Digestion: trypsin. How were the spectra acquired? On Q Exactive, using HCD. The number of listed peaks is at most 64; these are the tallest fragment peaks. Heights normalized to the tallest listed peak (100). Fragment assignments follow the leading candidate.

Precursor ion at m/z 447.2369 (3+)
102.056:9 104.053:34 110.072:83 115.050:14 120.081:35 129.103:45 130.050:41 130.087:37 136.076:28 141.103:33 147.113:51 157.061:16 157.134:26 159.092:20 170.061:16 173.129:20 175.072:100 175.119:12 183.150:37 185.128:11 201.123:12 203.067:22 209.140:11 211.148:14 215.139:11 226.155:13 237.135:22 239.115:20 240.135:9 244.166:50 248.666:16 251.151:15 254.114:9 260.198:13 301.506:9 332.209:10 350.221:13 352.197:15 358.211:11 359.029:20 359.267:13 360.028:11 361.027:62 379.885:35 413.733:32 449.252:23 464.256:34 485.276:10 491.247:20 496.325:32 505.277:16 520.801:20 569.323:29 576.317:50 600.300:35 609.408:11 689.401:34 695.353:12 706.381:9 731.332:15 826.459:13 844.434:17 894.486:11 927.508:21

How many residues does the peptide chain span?
Its length is 12 residues.

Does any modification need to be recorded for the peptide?
No modifications to list.

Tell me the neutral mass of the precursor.
Taking the proton mass 1.00728 off the m/z and then multiplying by 3 gives 1338.689 Da.

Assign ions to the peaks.
147.113 [y1], 244.166 [y2], 358.211 [y3], 505.277 [y4], 576.317 [y5], 689.401 [y6], 826.459 [y7], 413.733 [y7(2+)], 927.508 [y8], 464.256 [y8(2+)], 520.801 [y9(2+)], 569.323 [y10(2+)], 379.885 [y10(3+)], 203.067 [b2], 129.103 [y1-H2O], 130.087 [y1-NH3], 226.155 [y2-H2O], 175.072 [a2], 157.134 [int. IA-CO], 185.128 [int. IA], 215.139 [int. IT], 239.115 [int. TH], 251.151 [int. HI], 352.197 [int. ITH], 449.252 [int. PITH], 110.072 [immonium H], 120.081 [immonium F]

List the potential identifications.
DSPITHIAFNPK
Certainty: 0.99